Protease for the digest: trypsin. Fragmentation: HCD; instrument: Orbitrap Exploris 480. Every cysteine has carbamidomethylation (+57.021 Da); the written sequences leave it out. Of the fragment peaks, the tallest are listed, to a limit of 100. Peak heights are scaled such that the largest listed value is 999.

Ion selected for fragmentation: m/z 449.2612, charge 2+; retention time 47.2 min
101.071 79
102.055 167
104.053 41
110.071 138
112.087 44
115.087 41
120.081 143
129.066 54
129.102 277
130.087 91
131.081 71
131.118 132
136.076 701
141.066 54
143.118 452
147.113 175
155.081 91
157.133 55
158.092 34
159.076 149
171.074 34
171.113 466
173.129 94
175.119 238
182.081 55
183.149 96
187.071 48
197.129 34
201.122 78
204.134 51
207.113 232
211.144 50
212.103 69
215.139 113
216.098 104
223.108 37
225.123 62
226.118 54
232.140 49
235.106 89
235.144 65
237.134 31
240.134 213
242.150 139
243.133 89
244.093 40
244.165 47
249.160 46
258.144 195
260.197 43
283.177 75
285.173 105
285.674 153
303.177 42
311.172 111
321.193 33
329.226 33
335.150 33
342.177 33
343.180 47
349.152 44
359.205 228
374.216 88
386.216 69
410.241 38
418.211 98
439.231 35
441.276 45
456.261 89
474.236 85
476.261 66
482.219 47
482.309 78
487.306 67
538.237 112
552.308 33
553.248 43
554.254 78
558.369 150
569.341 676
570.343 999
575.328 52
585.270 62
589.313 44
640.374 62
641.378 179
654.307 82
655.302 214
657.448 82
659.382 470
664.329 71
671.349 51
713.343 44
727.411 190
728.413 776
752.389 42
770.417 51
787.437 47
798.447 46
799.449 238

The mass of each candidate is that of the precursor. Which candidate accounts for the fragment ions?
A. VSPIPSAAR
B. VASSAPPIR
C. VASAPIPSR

C: VASAPIPSR. Ion types: b and y; matched: 2 for A, 7 for B and 9 for C.

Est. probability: 99%
Identified fragments: imm. R-NH3 = 112.087, a2 = 143.118, y1-NH3 = 158.092, b2 = 171.113, y1 = 175.119, b3-H2O = 240.134, b3 = 258.144, y5 2+ = 285.173, b4-H2O = 311.172, y3-NH3 = 342.177, y3 = 359.205, y5-NH3 = 552.308, y5 = 569.341, y6 = 640.374, y7 = 727.411, y8 = 798.447